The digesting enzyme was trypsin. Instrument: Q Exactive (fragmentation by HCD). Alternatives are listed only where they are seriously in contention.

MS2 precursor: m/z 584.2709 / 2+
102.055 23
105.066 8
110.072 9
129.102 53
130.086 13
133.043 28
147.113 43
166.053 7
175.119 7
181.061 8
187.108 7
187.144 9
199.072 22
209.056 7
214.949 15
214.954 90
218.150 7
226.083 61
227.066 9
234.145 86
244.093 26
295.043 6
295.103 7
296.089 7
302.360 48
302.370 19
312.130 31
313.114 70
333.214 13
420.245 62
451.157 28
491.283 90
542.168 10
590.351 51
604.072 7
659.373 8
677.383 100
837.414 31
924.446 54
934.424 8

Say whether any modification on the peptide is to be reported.
Yes. Reportable: carbamidomethylation on C4.

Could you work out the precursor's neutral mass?
The neutral mass is 1166.527 Da, from (m/z − 1.00728) × 2.

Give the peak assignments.
a1 at 102.055, y1-18 at 129.102, y1-17 at 130.086, imm(C(cam)) at 133.043, y1 at 147.113, internal SV at 187.108, b2-18 at 226.083, b2-17 at 227.066, y2 at 234.145, b2 at 244.093, b3-18 at 313.114, y3 at 333.214, y4 at 420.245, y5 at 491.283, y6 at 590.351, y7-18 at 659.373, y7 at 677.383, y8 at 837.414, y9 at 924.446

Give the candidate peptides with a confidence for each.
ENSC(cam)SVASVSK 0.99

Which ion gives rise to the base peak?
The ion observed at m/z 677.383 is y7. It represents the last 7 residues (SVASVSK), charge 1+.

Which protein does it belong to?
VipA (vipA, Q5ZYI2), residues 246 to 256.

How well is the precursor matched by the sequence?
With a calculated m/z of 584.2692, the error comes to +3.0 ppm.

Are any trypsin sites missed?
Missed cleavages: none.